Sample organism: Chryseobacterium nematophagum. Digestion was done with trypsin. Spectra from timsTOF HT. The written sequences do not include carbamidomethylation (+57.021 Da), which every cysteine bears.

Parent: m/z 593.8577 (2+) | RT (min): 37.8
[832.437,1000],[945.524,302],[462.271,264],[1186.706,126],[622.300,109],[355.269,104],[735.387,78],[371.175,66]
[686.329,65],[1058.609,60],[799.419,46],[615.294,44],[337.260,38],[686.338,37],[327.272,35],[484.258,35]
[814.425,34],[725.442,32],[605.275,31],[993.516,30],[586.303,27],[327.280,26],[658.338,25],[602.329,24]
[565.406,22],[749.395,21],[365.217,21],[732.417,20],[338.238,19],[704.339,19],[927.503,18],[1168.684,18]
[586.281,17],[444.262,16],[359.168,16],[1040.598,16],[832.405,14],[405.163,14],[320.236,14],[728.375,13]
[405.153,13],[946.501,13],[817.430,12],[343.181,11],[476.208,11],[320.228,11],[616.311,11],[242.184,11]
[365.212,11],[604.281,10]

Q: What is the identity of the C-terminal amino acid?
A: It is lysine (K).

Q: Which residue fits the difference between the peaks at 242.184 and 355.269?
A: Peak-to-peak difference 113.085; matches leucine or isoleucine (L/I), residue mass 113.084.

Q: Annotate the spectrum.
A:
242.184 b2
327.272 a3
337.260 b3-H2O
338.238 b3-NH3
355.269 b3
365.217 y3
371.175 int. PLC
444.262 y4-H2O
462.271 y4
484.258 int. IPLC
565.406 b5
605.275 y5-NH3
615.294 int. PLCPF
622.300 y5
686.329 int. PLCPFA
725.442 b6
735.387 y6
832.437 y7
945.524 y8
1040.598 b9
1058.609 y9
1186.706 precursor

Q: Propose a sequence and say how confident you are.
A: KIIPLCPFAK
Chance of being right: 0.99
Also possible: -

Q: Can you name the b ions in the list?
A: b2, b3, b5, b6 and b9.

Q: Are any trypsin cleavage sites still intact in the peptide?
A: 1, after K1.

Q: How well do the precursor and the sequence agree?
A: The calculated m/z is 593.8545, so the error is +5.4 ppm.

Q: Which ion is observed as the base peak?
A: m/z 832.437 is assigned as y7, that is, the last 7 residues (PLCPFAK), charge 1+.